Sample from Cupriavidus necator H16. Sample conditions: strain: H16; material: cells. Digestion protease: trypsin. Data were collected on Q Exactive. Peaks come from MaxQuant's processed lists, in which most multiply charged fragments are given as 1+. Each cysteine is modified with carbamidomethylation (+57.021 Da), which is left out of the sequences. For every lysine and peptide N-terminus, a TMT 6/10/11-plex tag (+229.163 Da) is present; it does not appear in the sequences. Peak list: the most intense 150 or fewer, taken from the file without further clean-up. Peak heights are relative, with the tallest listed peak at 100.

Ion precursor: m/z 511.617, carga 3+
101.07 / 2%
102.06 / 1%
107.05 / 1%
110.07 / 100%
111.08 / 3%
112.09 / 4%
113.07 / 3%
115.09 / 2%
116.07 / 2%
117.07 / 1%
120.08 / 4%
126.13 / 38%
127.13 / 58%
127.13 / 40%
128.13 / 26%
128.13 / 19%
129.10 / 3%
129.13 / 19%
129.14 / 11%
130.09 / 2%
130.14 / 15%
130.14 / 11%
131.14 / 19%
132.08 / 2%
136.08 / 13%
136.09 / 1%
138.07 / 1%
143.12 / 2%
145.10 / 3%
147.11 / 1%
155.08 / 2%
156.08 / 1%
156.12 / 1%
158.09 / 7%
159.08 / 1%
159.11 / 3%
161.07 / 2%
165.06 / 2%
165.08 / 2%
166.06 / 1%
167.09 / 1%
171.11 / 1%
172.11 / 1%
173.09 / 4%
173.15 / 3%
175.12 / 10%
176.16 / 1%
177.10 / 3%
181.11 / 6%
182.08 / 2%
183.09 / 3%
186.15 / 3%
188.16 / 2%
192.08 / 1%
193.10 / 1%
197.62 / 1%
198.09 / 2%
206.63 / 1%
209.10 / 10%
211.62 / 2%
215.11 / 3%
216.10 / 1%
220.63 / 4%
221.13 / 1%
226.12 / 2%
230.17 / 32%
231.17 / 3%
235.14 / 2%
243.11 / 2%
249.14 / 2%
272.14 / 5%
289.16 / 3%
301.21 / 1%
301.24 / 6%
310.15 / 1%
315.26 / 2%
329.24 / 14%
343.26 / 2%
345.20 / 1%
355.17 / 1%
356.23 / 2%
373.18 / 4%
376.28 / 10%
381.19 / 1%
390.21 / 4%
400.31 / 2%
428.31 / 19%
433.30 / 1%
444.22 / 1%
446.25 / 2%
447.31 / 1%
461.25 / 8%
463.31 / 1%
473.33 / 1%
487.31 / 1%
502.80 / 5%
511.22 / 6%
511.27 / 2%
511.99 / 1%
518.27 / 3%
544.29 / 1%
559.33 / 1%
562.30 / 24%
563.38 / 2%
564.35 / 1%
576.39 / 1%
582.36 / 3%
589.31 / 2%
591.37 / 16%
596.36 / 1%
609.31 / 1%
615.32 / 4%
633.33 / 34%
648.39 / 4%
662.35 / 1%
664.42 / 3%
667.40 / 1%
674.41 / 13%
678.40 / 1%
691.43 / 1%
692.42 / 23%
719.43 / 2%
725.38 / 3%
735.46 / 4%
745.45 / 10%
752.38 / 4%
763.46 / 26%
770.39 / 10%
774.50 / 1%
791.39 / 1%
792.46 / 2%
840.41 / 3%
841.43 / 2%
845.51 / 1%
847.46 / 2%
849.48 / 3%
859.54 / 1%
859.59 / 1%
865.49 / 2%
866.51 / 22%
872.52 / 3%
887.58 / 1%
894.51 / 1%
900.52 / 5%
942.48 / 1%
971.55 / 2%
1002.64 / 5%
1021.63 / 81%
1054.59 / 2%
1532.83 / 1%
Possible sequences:
#1 VVYTAHATATGGR (near certain, 99%)
Mods: only the fixed ones; Bonds covered: 11 of 12; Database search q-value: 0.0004; Measured neutral mass: 1531.829 Da; Order not shown by the fragments: none
Fragment matches: y1 at 175.12, y3 at 289.16, y4 at 390.21, y5 at 461.25, y6 at 562.30, y7 at 633.33, y8 at 770.39, y9 at 841.43, y10 at 942.48, b1 at 329.24, b2 at 428.31, b3 at 591.37, b4 at 692.42, b5 at 763.46, b6 at 900.52, b7 at 971.55, y1-NH3 at 158.09, y2-NH3 at 215.11, y3-NH3 at 272.14, y4-NH3 at 373.18, y5-NH3 at 444.22, y6-H2O at 544.29, y7-H2O at 615.32, y8-H2O at 752.38, b4-H2O at 674.41, b5-H2O at 745.45, b8-H2O at 1054.59, a1 at 301.24, a2 at 400.31, a3 at 563.38, a4 at 664.42, a5 at 735.46, a6 at 872.52, precursor at 1532.83, internal TA-CO at 145.10, internal TA-H2O at 155.08, internal TG at 159.08, internal TA at 173.09, internal AH-CO at 181.11, internal TGG-H2O at 198.09, internal AH at 209.10, internal TGG at 216.10, internal TAH at 310.15, internal TAHA at 381.19, imm H at 110.07, imm R-NH3 at 112.09, imm Y at 136.08, tag ion at 230.17, tag reporter at 126.13, tag reporter at 127.13, tag reporter at 127.13, tag reporter at 128.13, tag reporter at 128.13, tag reporter at 129.13, tag reporter at 129.14, tag reporter at 130.14, tag reporter at 130.14, tag reporter at 131.14, imm H M+1 at 111.08, tag ion M+1 at 231.17